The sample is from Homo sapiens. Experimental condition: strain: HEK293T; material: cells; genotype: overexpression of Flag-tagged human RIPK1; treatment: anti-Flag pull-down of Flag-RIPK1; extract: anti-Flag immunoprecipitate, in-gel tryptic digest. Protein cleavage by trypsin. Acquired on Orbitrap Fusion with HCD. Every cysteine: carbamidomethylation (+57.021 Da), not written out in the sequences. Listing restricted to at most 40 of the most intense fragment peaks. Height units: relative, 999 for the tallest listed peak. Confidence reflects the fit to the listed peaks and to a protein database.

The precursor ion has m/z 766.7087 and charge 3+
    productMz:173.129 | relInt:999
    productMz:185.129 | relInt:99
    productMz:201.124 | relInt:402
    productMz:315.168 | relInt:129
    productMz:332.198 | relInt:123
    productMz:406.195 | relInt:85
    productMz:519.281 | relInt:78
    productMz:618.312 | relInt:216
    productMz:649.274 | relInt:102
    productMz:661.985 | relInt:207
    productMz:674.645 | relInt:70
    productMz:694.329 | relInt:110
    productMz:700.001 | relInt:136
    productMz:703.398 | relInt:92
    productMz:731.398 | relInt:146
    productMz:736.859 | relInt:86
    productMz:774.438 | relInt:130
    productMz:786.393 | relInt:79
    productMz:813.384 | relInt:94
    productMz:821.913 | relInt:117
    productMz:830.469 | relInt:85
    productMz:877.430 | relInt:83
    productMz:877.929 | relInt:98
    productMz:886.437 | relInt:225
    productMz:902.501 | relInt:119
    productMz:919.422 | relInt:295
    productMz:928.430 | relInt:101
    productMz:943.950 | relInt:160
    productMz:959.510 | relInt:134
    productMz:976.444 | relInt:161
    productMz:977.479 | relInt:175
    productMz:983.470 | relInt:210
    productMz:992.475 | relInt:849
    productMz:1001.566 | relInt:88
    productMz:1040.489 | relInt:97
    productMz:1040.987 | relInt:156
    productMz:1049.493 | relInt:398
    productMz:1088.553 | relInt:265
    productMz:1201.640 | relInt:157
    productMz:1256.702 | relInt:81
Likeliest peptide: unidentified